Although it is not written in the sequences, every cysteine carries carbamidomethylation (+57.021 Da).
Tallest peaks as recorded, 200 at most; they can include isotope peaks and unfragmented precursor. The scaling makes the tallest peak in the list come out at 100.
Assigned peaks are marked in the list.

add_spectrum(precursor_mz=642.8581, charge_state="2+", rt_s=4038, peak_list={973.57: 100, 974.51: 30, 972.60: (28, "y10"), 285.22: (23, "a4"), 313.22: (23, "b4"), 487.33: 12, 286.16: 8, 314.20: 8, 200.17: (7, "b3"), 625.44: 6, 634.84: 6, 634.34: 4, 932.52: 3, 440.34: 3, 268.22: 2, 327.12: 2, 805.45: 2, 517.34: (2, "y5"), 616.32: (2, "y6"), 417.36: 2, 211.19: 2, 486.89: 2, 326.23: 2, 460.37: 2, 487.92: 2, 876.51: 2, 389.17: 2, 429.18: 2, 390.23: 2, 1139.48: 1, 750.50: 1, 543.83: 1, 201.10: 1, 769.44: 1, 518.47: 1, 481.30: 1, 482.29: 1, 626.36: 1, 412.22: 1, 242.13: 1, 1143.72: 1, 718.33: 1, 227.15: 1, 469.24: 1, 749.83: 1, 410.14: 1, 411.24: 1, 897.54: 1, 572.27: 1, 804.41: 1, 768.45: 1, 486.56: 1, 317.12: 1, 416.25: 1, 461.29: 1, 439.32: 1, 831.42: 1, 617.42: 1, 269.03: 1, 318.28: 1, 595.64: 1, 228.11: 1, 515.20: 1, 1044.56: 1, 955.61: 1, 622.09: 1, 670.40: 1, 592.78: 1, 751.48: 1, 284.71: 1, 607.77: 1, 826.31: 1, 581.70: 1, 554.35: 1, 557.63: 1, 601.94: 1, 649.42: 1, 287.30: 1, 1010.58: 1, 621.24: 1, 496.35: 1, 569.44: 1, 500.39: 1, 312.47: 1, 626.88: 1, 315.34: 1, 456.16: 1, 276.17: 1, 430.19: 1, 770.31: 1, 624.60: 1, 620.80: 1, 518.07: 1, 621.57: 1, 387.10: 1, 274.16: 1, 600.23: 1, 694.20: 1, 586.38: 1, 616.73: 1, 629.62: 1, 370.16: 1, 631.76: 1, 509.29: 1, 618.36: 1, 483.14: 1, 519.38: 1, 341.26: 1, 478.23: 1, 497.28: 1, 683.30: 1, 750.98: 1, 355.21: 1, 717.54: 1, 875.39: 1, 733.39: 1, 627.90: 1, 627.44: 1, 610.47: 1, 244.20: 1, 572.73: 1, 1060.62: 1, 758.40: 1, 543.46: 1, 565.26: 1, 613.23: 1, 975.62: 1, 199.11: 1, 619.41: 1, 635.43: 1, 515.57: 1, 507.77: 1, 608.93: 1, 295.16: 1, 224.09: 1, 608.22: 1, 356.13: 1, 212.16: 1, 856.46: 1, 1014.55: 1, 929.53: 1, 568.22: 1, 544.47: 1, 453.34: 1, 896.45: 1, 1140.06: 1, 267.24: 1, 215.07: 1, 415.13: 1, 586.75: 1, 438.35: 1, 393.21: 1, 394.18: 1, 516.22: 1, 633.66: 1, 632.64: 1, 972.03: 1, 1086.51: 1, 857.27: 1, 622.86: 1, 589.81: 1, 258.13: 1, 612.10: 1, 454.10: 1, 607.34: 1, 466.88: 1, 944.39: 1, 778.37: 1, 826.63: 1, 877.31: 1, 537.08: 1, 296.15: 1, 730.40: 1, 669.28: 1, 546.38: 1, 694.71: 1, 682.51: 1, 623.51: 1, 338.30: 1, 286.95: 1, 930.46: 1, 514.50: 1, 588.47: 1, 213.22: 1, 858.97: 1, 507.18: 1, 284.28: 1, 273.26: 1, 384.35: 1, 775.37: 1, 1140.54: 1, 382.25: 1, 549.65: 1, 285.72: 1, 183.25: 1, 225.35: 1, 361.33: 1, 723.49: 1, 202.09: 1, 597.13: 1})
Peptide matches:
1) AAGLPASTVGALEK, very high
Chemical formula: C56H97N15O19
Mass error: -5.3 ppm
Backbone bonds with an ion: 4 of 13
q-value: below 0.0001
Protein: GS catalytic domain-containing protein (AB1Y20_016737, A0AB34IBY2)
Protein's organism: Prymnesium parvum
Observed mass: 1283.702 Da

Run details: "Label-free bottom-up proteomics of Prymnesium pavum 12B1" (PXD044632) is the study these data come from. The origin of the sample is Prymnesium parvum. The peptides result from digestion with trypsin. Spectra were acquired by CID fragmentation; the instrument was Orbitrap Fusion. Fragment tolerance: 0.5 m/z.